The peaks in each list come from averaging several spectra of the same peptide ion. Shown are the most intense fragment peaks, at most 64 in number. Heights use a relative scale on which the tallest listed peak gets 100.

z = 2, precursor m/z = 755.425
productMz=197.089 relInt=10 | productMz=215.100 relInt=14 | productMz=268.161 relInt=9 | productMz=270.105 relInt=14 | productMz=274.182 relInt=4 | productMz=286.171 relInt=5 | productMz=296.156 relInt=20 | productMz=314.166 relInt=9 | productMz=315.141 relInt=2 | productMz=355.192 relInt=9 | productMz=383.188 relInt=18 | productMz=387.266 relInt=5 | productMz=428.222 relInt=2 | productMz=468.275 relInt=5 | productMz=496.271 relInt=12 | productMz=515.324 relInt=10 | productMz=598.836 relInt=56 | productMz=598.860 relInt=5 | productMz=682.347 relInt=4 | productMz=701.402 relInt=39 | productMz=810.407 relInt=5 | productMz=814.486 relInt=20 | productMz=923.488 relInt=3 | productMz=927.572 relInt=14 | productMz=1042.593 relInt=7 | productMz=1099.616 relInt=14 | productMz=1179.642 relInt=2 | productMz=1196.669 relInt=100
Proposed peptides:
* [Acetyl]-ATVPGDLIWQIVR, confident, 99%
PTMs: acetylation on the N-terminus | Intensity explained: 94% | Order not fixed by the main ion series: A1-T2, V12-R13
Fragment matches:
productMz=197.089 relInt=10 ion=b2-H2O | productMz=215.100 relInt=14 ion=b2 | productMz=268.161 relInt=9 ion=? | productMz=270.105 relInt=14 ion=internal PGD | productMz=274.182 relInt=4 ion=y2 | productMz=286.171 relInt=5 ion=a3 | productMz=296.156 relInt=20 ion=b3-H2O | productMz=314.166 relInt=9 ion=b3 | productMz=315.141 relInt=2 ion=internal WQ | productMz=355.192 relInt=9 ion=internal TVPG | productMz=383.188 relInt=18 ion=internal PGDL | productMz=387.266 relInt=5 ion=y3 | productMz=428.222 relInt=2 ion=internal IWQ | productMz=468.275 relInt=5 ion=? | productMz=496.271 relInt=12 ion=internal PGDLI | productMz=515.324 relInt=10 ion=y4 | productMz=598.836 relInt=56 ion=y10^2 | productMz=598.860 relInt=5 ion=? | productMz=682.347 relInt=4 ion=internal PGDLIW | productMz=701.402 relInt=39 ion=y5 | productMz=810.407 relInt=5 ion=? | productMz=814.486 relInt=20 ion=y6 | productMz=923.488 relInt=3 ion=? | productMz=927.572 relInt=14 ion=y7 | productMz=1042.593 relInt=7 ion=y8 | productMz=1099.616 relInt=14 ion=y9 | productMz=1179.642 relInt=2 ion=y10-NH3 | productMz=1196.669 relInt=100 ion=y10

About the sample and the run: Source species: Zea mays. Precursor fragmentation: CID.